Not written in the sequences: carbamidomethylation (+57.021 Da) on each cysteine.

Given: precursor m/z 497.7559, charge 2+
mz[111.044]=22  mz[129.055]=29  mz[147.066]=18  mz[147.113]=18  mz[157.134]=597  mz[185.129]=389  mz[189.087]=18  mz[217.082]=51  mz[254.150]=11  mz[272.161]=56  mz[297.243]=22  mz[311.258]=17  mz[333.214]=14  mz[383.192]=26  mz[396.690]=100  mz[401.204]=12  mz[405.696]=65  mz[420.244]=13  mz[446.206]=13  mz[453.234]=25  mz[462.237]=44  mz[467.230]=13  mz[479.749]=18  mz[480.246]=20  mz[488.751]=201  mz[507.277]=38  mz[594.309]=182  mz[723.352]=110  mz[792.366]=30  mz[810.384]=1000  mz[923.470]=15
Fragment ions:
| m/z | ion |
|---|---|
| 147.113 | y1 |
| 333.214 | y3 |
| 420.244 | y4 |
| 507.277 | y5 |
| 594.309 | y6 |
| 723.352 | y7 |
| 810.384 | y8 |
| 405.696 | y8++ |
| 923.470 | y9 |
| 462.237 | y9++ |
| 185.129 | b2 |
| 272.161 | b3 |
| 401.204 | b4 |
| 792.366 | y8-H2O |
| 396.690 | y8-H2O++ |
| 453.234 | y9-H2O++ |
| 254.150 | b3-H2O |
| 383.192 | b4-H2O |
| 157.134 | a2 |
| 488.751 | precursor-H2O++ |
| 189.087 | internal-SE-CO |
| 217.082 | internal-SE |
Candidate: ALSESSSSVK (prob. 0.99)
Modified residues: none
Monoisotopic mass: 993.4979 Da
Precursor mass error: -0.6 ppm
Intensity explained: 95%
Organism: Homo sapiens
Measured neutral mass: 993.497 Da
Stretches of unproven order: S8-V9

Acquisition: Sample organism: Homo sapiens. Which fragmentation method? HCD.